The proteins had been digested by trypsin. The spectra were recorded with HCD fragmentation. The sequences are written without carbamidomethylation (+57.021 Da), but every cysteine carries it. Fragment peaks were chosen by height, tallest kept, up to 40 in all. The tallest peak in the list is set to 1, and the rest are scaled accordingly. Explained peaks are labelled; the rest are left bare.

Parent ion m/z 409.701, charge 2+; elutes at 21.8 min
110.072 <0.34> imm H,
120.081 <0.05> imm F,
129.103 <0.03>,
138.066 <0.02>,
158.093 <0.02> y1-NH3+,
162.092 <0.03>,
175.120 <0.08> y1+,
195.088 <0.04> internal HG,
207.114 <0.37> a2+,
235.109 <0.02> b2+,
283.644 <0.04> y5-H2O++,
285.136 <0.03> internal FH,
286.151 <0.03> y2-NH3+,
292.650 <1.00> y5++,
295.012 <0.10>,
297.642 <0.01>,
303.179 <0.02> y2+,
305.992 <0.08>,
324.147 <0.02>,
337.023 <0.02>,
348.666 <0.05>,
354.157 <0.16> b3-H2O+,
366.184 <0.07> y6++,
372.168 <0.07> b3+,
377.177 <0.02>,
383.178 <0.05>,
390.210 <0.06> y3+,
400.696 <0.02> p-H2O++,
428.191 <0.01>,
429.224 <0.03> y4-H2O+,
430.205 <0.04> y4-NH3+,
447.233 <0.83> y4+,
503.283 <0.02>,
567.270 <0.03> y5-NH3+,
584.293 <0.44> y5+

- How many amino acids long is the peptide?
  The peptide has 7 residues.

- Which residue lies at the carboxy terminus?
  R, arginine.

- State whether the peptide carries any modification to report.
  No, there is none to report.

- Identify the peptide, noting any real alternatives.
  SFHGSQR
ID confidence: 0.99

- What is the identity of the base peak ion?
  The ion y5++ gives the peak at m/z 292.650; it corresponds to the last 5 residues (HGSQR), charge 2+.

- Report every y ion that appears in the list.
  y1, y2, y3, y4, y5 and y6.

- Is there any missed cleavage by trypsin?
  No missed sites.